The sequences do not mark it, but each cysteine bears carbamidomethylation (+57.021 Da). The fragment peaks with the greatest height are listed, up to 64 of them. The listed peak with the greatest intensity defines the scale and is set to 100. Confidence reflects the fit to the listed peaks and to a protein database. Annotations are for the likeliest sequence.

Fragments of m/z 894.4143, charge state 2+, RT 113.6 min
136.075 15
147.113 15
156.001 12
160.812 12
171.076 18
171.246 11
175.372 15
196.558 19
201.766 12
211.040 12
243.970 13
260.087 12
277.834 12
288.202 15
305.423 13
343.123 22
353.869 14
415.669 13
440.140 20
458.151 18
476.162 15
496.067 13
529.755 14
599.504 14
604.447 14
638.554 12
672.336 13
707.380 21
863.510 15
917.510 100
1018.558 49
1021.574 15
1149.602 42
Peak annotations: {"y(1)": 147.113, "y(7)": 707.380, "y(9)": 917.510, "y(10)": 1018.558, "y(11)": 1149.602, "b(3)": 260.087, "b(5)": 476.162, "b(4)-H2O": 343.123, "b(5)-H2O": 458.151, "imm(Y)": 136.075}
Match: DGSTDYMTPLGMSSVVK (confidence 90%)
Calculated mass: 1786.8117 Da; Error: +1.3 ppm; Protein match: Renalase, FAD-dependent amine oxidase (RNLS, A0A671XG29); Protein positions: 100-116

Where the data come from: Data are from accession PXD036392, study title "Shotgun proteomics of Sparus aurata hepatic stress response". organism=Sparus aurata. Sample conditions: material: liver; trial: net handling; time: 45 days. The proteins were cleaved with trypsin. The data come from Q Exactive.